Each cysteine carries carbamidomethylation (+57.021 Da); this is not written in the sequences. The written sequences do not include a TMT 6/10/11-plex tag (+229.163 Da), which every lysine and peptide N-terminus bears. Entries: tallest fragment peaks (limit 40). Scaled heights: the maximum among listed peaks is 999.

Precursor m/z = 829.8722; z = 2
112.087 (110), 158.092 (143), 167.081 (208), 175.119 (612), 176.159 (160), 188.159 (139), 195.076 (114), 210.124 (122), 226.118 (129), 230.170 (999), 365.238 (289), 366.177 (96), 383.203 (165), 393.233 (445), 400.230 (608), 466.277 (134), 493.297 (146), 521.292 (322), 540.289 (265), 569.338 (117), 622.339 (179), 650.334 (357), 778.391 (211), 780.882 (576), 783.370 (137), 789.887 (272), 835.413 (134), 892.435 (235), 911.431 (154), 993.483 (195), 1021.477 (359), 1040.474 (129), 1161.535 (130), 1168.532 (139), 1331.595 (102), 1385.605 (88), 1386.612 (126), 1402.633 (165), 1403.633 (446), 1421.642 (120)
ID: YQEQGGEAS(+79.97)PQR
Est. probability: 99%
Other contenders: none in contention
Monoisotopic mass: 1657.7300 Da | Share of listed intensity explained: 75% | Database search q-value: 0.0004 | From protein: Drebrin-like protein (DBNL, Q9UJU6) | Order not fixed by the main ion series: A8-S9, P10-Q11
Peak assignments: 112.087 Imm-R-NH3, 158.092 y(1)-NH3, 175.119 y(1), 226.118 int. PQ, 230.170 whole tag, 365.238 a(1), 383.203 y(3)-NH3, 393.233 b(1), 400.230 y(3), 493.297 a(2), 521.292 b(2), 540.289 y(5)-H3PO4, 622.339 a(3), 650.334 b(3), 778.391 b(4), 780.882 parent-H3PO4^2, 783.370 y(8)-H3PO4, 835.413 b(5), 892.435 b(6), 911.431 y(9)-H3PO4, 993.483 a(7), 1021.477 b(7), 1040.474 y(10)-H3PO4, 1161.535 b(9)-H3PO4, 1168.532 y(11)-H3PO4

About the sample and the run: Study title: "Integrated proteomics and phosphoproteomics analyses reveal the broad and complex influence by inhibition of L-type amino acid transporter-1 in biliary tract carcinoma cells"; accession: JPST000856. The sample comes from Homo sapiens. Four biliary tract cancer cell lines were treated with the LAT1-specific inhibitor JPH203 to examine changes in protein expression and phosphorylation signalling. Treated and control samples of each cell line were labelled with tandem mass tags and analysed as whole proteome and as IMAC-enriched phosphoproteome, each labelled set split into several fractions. The sample: strain: KKU-100; material: biliary tract cancer cells; extract: IMAC phosphopeptide enrichment. Proteolytic enzyme: trypsin. Instrument: Q Exactive.